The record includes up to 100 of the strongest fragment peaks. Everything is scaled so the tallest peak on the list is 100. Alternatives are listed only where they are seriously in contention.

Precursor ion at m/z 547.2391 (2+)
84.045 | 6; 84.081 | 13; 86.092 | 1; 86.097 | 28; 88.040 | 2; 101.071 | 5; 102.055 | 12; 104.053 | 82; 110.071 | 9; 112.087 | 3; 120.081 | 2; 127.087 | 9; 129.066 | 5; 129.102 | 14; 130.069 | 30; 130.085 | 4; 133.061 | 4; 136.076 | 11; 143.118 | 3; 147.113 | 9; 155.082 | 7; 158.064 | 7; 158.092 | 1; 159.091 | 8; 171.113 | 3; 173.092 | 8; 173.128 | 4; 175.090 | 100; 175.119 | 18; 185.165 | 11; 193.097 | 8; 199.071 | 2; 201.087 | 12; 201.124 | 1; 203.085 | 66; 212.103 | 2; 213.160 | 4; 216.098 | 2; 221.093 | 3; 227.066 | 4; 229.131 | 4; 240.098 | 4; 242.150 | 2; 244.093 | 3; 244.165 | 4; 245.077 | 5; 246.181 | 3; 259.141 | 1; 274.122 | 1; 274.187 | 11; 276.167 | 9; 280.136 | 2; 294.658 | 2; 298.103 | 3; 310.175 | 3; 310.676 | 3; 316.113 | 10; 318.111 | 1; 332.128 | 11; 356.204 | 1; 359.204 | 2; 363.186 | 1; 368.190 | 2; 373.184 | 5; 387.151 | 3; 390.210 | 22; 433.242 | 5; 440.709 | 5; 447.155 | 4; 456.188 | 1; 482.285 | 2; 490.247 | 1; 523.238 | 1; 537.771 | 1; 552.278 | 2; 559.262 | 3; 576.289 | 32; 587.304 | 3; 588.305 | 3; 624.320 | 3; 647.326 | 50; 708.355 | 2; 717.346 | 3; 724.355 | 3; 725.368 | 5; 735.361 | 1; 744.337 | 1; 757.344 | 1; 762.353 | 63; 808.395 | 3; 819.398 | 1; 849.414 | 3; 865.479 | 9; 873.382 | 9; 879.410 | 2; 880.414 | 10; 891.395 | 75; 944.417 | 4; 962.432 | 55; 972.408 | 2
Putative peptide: MAEDAWNTR - confident, 99%
PTMs: none
Calculated mass: 1092.4658 Da
Bonds covered: 8 of 8
Neutral mass: 1092.464 Da
Order not fixed by the main ion series: none
Interpreted peaks: a2 at 175.090, Imm-M at 104.053, y7 at 891.395, b2 at 203.085, y6 at 762.353, y8 at 962.432, y5 at 647.326, y4 at 576.289, y3 at 390.210, y1 at 175.119, Imm-E at 102.055, int AE at 201.087, b3 at 332.128, int AED at 316.113, y7-H2O at 873.382, y2 at 276.167, int AE-CO at 173.092, Imm-W at 159.091, Imm-E-H2O at 84.045, y3-NH3 at 373.184, int ED at 245.077, b4 at 447.155, y8-H2O at 944.417, int ED-H2O at 227.066, Imm-R-NH3 at 112.087, int AEDA at 387.151, y4-NH3 at 559.262, int AED-H2O at 298.103, int NT at 216.098, Imm-D at 88.040, y4-NH3^2 at 280.136, y2-NH3 at 259.141, y1-NH3 at 158.092, y6-H2O at 744.337

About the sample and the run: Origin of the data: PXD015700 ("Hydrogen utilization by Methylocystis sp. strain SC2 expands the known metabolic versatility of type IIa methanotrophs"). Sample organism: Methylocystis hydrogenophila. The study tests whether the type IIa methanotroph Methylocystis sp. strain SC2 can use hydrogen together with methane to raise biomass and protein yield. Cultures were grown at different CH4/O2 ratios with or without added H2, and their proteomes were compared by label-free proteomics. Sample details: strain: SC2; material: cells. Proteins were cut into peptides with trypsin. Instrument of acquisition: Q Exactive.